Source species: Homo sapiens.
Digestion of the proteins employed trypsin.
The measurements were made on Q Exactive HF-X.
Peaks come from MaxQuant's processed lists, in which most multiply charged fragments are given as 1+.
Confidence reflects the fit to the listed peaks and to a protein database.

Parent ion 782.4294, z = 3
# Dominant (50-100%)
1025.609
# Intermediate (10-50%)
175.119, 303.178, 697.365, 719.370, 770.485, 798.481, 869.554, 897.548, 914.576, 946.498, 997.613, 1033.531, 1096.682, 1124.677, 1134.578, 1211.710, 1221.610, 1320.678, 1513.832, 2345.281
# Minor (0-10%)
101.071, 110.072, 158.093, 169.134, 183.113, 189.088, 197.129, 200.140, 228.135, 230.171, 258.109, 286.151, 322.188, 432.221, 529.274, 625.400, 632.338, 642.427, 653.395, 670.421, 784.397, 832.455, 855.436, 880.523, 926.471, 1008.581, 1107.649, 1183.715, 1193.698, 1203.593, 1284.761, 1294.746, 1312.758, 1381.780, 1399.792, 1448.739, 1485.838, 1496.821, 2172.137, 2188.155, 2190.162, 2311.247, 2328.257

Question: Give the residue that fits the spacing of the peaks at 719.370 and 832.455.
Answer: The separation is 113.085, consistent with leucine or isoleucine (L/I) at residue mass 113.084.

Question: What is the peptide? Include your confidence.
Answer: [+229.1629]-RQGVQVQVSTSNISSLEGAR (99%)

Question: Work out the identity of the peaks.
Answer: y(1)+ at 175.119, y(3)+ at 303.178, y(4)+ at 432.221, y(6)+ at 632.338, y(7)+ at 719.370, y(8)+ at 832.455, y(9)+ at 946.498, y(10)+ at 1033.531, y(11)+ at 1134.578, y(12)+ at 1221.610, y(13)+ at 1320.678, y(14)+ at 1448.739, b(4)+ at 670.421, b(5)+ at 798.481, b(6)+ at 897.548, b(7)+ at 1025.609, b(8)+ at 1124.677, b(9)+ at 1211.710, b(10)+ at 1312.758, b(11)+ at 1399.792, b(12)+ at 1513.832, y(1)-NH3+ at 158.093, y(3)-NH3+ at 286.151, y(12)-H2O+ at 1203.593, b(4)-NH3+ at 653.395, b(6)-NH3+ at 880.523, b(7)-NH3+ at 1008.581, b(8)-NH3+ at 1107.649, b(9)-H2O+ at 1193.698, b(10)-H2O+ at 1294.746, b(11)-H2O+ at 1381.780, a(4)+ at 642.427, a(5)+ at 770.485, a(6)+ at 869.554, a(7)+ at 997.613, a(8)+ at 1096.682, a(9)+ at 1183.715, a(10)+ at 1284.761, a(12)+ at 1485.838, precursor+ at 2345.281, int ST at 189.088, int VQ-CO at 200.140, int VQ at 228.135, int EGA at 258.109, immonium Q at 101.071, tag ion at 230.171

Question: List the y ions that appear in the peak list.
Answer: y1, y3, y4, y6, y7, y8, y9, y10, y11, y12, y13 and y14.

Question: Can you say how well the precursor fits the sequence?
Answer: Error in ppm: +0.1 (calculated m/z 782.4293).

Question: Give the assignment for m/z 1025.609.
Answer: The ion b(7)+ gives the peak at m/z 1025.609; it corresponds to the first 7 residues (RQGVQVQ), charge 1+.

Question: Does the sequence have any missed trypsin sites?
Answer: The chain stayed uncut after R1, which makes 1.